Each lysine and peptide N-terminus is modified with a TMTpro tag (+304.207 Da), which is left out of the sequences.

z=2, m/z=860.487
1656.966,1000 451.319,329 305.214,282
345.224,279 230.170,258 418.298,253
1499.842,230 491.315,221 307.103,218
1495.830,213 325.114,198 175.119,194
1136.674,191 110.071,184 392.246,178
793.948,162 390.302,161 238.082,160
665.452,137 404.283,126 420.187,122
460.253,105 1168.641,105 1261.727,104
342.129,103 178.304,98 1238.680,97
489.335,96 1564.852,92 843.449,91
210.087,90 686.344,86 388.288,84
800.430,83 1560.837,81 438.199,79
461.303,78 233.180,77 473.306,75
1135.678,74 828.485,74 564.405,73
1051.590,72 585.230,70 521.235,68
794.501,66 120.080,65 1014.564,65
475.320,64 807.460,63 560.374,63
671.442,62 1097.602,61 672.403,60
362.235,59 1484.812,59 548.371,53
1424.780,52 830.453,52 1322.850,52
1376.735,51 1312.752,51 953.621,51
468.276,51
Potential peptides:
#1 LAAM[Oxidation]LTLPEDVAR | probable
Mods: oxidation on M4; Elemental formula: C69[13C]7H131N17[15N]2O23S; Theoretical neutral mass: 1718.9561 Da; Backbone bonds with an ion: 7 of 12; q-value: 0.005; Species: Mus musculus; Neutral mass: 1718.959 Da
Fragment matches: y1+ = 175.12; whole tag = 305.21; y3+ = 345.22; a1+ = 390.30; b1+ = 418.30; y4+ = 460.25; b2+ = 489.34; b3+ = 560.37; y6+ = 686.34; precursor-CH4SO++ = 828.49; y12-CH4SO+ = 1238.68

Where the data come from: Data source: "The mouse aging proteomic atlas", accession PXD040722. The sample was prepared from Mus musculus. Experimental condition: strain: C57BL/6J; genotype: wild type; mixed in run: ages 6, 15, 24 and 30 months. Protein cleavage by trypsin. The mass spectrometer used for acquisition was Orbitrap Fusion Lumos.